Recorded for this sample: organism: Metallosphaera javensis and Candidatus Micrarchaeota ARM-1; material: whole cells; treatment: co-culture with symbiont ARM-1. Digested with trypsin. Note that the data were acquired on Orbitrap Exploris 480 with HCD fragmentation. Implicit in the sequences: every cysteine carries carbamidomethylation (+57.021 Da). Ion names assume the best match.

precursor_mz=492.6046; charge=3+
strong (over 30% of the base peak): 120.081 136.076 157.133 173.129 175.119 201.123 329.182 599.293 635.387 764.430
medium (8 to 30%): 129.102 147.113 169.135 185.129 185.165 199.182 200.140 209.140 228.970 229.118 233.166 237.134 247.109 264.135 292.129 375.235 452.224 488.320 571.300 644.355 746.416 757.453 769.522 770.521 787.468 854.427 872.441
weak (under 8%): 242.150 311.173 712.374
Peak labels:
120.081	imm(F)
173.129	internal-LS-CO
175.119	y1+
201.123	internal-LS
209.140	a2+
237.134	b2+
375.235	y3+
452.224	b4+
488.320	y4+
571.300	a5+
599.293	b5+
635.387	y5+
712.374	b6+
746.416	y6-H2O+
764.430	y6+
Proposed sequence: HVSQFIEFLSIR
Estimated probability: 99%
PTMs: none; Molecular formula: C69H106N18O18; Calculated monoisotopic mass: 1474.7932 Da; Precursor mass error: -0.9 ppm; Matched intensity: 59%; Backbone bonds with an ion: 8 of 11; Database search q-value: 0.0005